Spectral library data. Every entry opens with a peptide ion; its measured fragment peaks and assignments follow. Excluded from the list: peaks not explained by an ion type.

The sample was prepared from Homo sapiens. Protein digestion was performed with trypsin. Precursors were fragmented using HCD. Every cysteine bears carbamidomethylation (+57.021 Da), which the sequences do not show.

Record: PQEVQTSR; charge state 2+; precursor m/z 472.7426
(101.071, 7) [immonium Q] (158.092, 4) [y1-NH3] (175.119, 15) [y1] (198.124, 20) [a2] (212.102, 3) [int(QT-H2O)]
(226.118, 47) [b2] (228.134, 3) [int(VQ)] (230.113, 3) [int(QT)] (245.124, 4) [y2-NH3] (258.108, 5) [int(QE)]
(262.151, 6) [y2] (339.165, 3) [int(QEV-H2O)] (346.171, 4) [y3-NH3] (355.161, 16) [b3] (357.176, 5) [int(QEV)]
(363.198, 13) [y3] (415.211, 15) [y7-H2O²⁺] (454.230, 4) [b4] (464.228, 12) [precursor-NH3²⁺] (491.257, 24) [y4]
(590.325, 44) [y5] (701.357, 8) [y6-H2O] (719.367, 100) [y6] (829.414, 7) [y7-H2O] (830.399, 33) [y7-NH3]
(847.425, 67) [y7]
ID confidence: 99%

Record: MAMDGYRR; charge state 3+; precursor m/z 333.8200
(175.090, 27) [a2] (175.120, 32) [y1] (203.086, 5) [b2] (267.644, 6) [y4-NH3²⁺] (276.157, 76) [y4²⁺]
(399.191, 33) [y6²⁺] (434.710, 100) [y7²⁺] (534.282, 5) [y4-NH3] (649.310, 19) [y5-NH3]
ID confidence: 90%

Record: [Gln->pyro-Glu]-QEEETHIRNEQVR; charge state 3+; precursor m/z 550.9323
(110.072, 18) [immonium H] (175.119, 20) [y1] (213.087, 15) [a2] (241.082, 59) [b2] (370.124, 40) [b3]
(401.220, 57) [y6²⁺] (402.245, 11) [y3] (457.764, 42) [y7²⁺] (470.908, 12) [y11³⁺] (526.292, 100) [y8²⁺]
(544.931, 68) [precursor-H2O³⁺] (545.260, 89) [precursor-NH3³⁺] (576.815, 97) [y9²⁺] (632.328, 14) [y10-H2O²⁺] (632.831, 21) [y10-H2O²⁺ iso1]
(641.338, 86) [y10²⁺] (705.855, 68) [y11²⁺]
ID confidence: 99%

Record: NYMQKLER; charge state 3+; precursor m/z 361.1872
(136.076, 48) [immonium Y] (175.119, 57) [y1] (250.119, 38) [a2] (260.107, 11) [b2-H2O] (261.088, 9) [b2-NH3]
(264.661, 7) [y4-NH3²⁺] (273.174, 8) [y4²⁺] (286.151, 12) [y2-H2O] (304.162, 60) [y2] (328.199, 61) [y5-H2O²⁺]
(328.692, 100) [y5-NH3²⁺] (402.725, 26) [y6²⁺] (417.247, 88) [y3] (545.342, 64) [y4] (655.389, 7) [y5-H2O]
(656.377, 17) [y5-NH3] (673.400, 34) [y5]
ID confidence: 99%

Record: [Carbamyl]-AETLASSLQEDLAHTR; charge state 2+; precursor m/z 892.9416
(102.055, 5) [immonium E] (110.072, 7) [immonium H] (115.050, 33) [b1] (175.119, 18) [y1] (187.144, 4) [int(TL-CO)]
(215.139, 9) [int(TL)] (244.093, 41) [b2] (276.166, 18) [y2] (286.176, 5) [int(TLA)] (317.145, 12) [a3]
(327.129, 100) [b3-H2O] (345.140, 46) [b3] (413.225, 12) [y3] (440.214, 58) [b4-H2O] (458.225, 20) [b4]
(484.261, 14) [y4] (529.262, 15) [b5] (597.346, 33) [y5] (712.371, 9) [y6] (841.415, 11) [y7]
(969.476, 17) [y8] (1082.551, 13) [y9] (1169.583, 12) [y10] (1256.625, 17) [y11] (1327.661, 14) [y12]
ID confidence: 99%